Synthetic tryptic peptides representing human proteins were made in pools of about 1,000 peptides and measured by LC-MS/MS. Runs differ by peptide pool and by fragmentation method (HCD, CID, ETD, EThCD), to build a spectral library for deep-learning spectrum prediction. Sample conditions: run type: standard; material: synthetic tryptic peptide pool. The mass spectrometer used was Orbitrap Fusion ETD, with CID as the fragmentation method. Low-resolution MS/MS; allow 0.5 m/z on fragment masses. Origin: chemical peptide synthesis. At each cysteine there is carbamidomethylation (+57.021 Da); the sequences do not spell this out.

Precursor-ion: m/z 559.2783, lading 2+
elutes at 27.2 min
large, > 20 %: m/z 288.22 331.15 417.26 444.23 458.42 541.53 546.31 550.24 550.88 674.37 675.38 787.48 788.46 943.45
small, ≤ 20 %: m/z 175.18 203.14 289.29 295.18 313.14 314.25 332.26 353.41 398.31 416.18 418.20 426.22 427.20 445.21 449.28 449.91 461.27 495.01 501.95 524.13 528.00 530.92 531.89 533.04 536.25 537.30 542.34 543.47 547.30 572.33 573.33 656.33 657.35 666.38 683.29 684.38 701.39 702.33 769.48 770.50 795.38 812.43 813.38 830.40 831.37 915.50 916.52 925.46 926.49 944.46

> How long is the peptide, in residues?
9 residues long.

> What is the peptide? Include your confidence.
DSQLQEELR 99%

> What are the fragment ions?
| m/z | ion |
|---|---|
| 175.18 | y_1 +R |
| 288.22 | y_2 +L |
| 417.26 | y_3 +E |
| 546.31 | y_4 +E |
| 674.37 | y_5 +Q |
| 787.48 | y_6 +L |
| 915.50 | y_7 +Q |
| 458.42 | y_7++ |
| 501.95 | y_8++ +S |
| 203.14 | b_2 +DS |
| 331.15 | b_3 +Q |
| 444.23 | b_4 +L |
| 572.33 | b_5 +Q |
| 701.39 | b_6 +E |
| 830.40 | b_7 +E |
| 943.45 | b_8 +L |
| 656.33 | y_5-H2O |
| 769.48 | y_6-H2O |
| 770.50 | y_6-NH3 |
| 449.28 | y_7-H2O++ |
| 313.14 | b_3-H2O |
| 426.22 | b_4-H2O |
| 683.29 | b_6-H2O |
| 812.43 | b_7-H2O |
| 925.46 | b_8-H2O |
| 550.24 | parent-H2O++ |
| 418.20 | y_3 M+1 |
| 445.21 | b_4 M+1 |
| 547.30 | y_4 M+1 |
| 573.33 | b_5 M+1 |
| 675.38 | y_5 M+1 |
| 702.33 | b_6 M+1 |
| 788.46 | y_6 M+1 |
| 831.37 | b_7 M+1 |
| 916.52 | y_7 M+1 |
| 944.46 | b_8 M+1 |

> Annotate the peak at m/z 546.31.
m/z 546.31 is due to y_4, that is, the last 4 residues (EELR), charge 1+.

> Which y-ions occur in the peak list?
y1, y2, y3, y4, y5, y6, y7 and y8.